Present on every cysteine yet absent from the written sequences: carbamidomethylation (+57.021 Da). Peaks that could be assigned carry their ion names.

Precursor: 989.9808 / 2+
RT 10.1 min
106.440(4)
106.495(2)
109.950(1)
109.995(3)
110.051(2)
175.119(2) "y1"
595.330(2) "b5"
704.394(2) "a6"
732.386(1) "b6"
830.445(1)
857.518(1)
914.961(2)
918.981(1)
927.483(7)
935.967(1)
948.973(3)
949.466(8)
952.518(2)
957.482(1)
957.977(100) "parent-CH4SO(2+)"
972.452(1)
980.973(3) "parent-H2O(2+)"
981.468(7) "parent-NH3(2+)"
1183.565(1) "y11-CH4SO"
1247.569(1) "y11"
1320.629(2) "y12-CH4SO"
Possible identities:
1) HLTSRHPEAEM(ox)AQNSVR	0.60
Observed mass: 1977.947 Da

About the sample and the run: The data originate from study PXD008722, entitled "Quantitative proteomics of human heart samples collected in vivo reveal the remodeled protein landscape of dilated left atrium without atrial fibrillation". Sample organism: Homo sapiens. The sample: material: right atrium biopsy; clinical group: mitral valve regurgitation; fraction: 1. Digest: trypsin. Instrument = Q Exactive; fragmentation = HCD.